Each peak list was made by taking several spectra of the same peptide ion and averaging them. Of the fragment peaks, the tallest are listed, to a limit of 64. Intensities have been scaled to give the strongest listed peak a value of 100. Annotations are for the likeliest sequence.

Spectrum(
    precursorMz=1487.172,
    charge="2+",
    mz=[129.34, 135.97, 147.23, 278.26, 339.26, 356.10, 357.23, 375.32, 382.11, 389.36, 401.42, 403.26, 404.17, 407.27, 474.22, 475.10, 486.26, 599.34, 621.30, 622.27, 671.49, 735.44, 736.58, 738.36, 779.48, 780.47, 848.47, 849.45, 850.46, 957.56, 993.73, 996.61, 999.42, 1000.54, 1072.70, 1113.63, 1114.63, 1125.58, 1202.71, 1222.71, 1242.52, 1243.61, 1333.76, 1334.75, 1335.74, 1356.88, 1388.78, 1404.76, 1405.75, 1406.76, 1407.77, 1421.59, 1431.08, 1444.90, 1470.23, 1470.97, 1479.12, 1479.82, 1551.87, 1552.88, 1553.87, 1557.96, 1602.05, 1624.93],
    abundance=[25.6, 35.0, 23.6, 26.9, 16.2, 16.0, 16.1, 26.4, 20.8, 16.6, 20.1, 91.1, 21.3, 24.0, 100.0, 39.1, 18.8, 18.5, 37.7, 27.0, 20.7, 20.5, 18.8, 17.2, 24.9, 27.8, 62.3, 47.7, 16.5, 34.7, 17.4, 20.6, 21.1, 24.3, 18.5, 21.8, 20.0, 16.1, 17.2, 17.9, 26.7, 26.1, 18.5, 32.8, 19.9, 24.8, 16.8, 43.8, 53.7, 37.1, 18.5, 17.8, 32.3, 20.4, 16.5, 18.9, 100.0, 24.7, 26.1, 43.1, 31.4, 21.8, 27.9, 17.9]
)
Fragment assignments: y1 147.23, y2 278.26, y3 407.27, y6 779.48, y8 999.42, y9 1113.63, y10 1242.52, y13 1551.87, y3-18 389.36, b3-18 403.26, b4-18 474.22, b5-18 621.30, b6-18 735.44, b7-18 848.47, b8-17 996.61, b11-18 1333.76, b11-17 1334.75, b12-18 1404.76, a9 1072.70, prec-17^2 1479.12, imm. Y 135.97, b4-18 iso1 475.10, y10 iso1 1243.61, b11-17 iso1 1335.74
Sequence: QQ[+0.9840]YAFNIFSHNAPVLENGYNEEEMK - moderate / QQYAFNIFSHNAPVLEN[+0.9840]GYNEEEMK - very weak

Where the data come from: Source organism: Zea mays. Fragmentation method: HCD. MS2 resolution: low (0.5 m/z tolerance).